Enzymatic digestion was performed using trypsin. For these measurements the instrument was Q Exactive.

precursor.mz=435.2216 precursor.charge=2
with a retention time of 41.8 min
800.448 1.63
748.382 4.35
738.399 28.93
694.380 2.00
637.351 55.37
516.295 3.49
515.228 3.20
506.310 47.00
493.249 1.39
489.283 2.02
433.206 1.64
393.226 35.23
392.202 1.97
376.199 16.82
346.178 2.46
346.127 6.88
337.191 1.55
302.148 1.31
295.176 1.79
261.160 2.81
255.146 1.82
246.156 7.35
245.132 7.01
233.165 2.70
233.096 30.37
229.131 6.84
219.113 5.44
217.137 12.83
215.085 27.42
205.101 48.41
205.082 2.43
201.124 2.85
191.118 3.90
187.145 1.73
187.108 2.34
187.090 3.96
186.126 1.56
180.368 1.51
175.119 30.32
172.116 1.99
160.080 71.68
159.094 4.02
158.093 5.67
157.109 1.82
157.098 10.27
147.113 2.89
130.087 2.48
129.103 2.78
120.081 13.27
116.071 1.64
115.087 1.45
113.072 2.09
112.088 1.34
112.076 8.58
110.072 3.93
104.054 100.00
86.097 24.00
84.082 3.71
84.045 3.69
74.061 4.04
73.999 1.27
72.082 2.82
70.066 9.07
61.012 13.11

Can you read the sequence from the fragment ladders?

The precursor has m/z 435.2216 and charge 2+, which gives a neutral mass of 868.429 Da.

The y ions, taken from the C-terminus, build up from water plus a proton (19.018):
y1 175.119: +156.101 = R
y2 246.156: +71.037 = A
y3 393.226: +147.070 = F
y4 506.310: +113.084 = L/I
y5 637.351: +131.041 = M
y6 738.399: +101.048 = T
Beyond the last y ion, up to the whole peptide (MH+): 131.04 = M

Answer: the peptide is MTMIFAR, with calculated mass 868.430 Da. Note that the steps do not separate L from I.

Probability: 99%
Assigned peaks:
  104.054 Imm-M
  637.351 y5
  205.101 a2
  506.310 y4
  393.226 y3
  233.096 b2
  175.119 y1
  738.399 y6
  215.085 b2-H2O
  86.097 Imm-L/I
  376.199 y3-NH3
  120.081 Imm-F
  217.137 internal MI-CO
  246.156 y2
  245.132 internal MI
  346.127 b3-H2O
  229.131 y2-NH3
  158.093 y1-NH3
  219.113 internal FA
  74.061 Imm-T
  191.118 internal FA-CO
  261.160 internal IF
  233.165 internal IF-CO
  346.178 internal TMI
  489.283 y4-NH3
  392.202 internal MIF
  157.109 y1-H2O
  493.249 internal TMIF
  112.088 Imm-R-NH3